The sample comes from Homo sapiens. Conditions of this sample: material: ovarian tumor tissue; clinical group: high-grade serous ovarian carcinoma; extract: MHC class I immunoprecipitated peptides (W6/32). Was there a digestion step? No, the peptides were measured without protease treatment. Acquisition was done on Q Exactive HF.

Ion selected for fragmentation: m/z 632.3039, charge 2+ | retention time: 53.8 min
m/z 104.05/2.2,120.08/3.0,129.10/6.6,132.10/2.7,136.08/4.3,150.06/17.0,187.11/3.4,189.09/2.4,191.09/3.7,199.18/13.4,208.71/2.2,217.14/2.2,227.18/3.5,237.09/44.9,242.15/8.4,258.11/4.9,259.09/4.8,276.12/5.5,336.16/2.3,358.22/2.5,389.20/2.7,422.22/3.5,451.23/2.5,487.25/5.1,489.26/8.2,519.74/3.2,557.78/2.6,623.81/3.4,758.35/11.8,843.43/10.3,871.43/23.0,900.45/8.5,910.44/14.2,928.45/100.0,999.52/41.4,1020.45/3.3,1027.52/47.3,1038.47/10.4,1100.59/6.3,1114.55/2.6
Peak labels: y1 (150.06); y2 (237.09); y3 (336.16); b8 (758.35); b9 (871.43); b10 (928.45); b11 (1027.52); b12 (1114.55); b12(2+) (557.78); b10-H2O (910.44); a9 (843.43); a10 (900.45); a11 (999.52); int. VS (187.11); imm. M (104.05)
Proposed sequence: SPRSESGGLGVSM
Match probability: 0.90
Chemical formula: C50H86N16O20S | Calculated mass: 1262.5925 Da | Precursor error: +0.6 ppm | Bonds covered: 5 of 12 | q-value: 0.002